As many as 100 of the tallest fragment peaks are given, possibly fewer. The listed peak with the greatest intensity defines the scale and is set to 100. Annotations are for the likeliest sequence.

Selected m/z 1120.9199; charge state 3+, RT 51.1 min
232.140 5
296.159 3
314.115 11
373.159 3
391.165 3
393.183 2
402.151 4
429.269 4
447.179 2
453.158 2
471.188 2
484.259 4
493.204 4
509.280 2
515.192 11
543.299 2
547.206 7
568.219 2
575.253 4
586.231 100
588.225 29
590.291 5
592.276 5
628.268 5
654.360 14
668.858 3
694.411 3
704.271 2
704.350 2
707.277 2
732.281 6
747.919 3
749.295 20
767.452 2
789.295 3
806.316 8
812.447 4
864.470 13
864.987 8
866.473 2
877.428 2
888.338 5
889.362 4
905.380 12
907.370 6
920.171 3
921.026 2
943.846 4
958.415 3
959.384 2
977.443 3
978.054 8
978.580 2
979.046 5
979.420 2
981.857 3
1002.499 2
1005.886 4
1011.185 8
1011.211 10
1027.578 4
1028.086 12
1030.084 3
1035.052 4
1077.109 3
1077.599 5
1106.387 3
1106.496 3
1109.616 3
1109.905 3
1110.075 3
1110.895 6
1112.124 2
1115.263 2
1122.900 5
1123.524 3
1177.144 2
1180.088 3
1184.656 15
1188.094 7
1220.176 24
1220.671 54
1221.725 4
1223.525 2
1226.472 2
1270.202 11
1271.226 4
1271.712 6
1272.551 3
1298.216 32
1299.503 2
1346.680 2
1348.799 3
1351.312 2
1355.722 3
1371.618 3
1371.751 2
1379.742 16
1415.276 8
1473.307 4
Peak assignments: y6+ = 654.36, y7+ +L = 767.45, y17++ = 864.47, y18++ +L = 921.03, y19++ +N = 978.05, y20++ +V = 1027.58, y21++ +V = 1077.11, y23++ +QS = 1184.66, y24++ +A = 1220.18, y26++ +GV = 1298.22, y27++ +Y = 1379.74, y28++ +A = 1415.28, y16-NH3++ = 812.45, y22-NH3++ = 1112.12, b5-NH3+ = 515.19, b6-NH3+ = 586.23, b7-NH3+ = 749.30, b8-NH3+ = 806.32, b9-NH3+ = 905.38, prec-NH3+++ = 1115.26, int(PPT) = 296.16, y24++ isotope = 1220.67
Top hit: C(cam)VASNAYGVAQSVVNLSVHGPPTVSVLPEGPVR
Estimated confidence: high, 90%
Modifications: carbamidomethylation on C1; Formula: C147H238N42O46S; Mass error: +2.5 ppm; Bond coverage: 12 of 32; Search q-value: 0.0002; Observed mass: 3359.738 Da; Residues the ladder does not order: C1-N5, G8-V9, Q11-S12, S17-V26, P28-R33

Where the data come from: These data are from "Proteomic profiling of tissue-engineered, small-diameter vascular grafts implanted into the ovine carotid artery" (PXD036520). The sample is from Ovis aries. The sample was digested using trypsin. For these measurements the instrument was timsTOF Pro.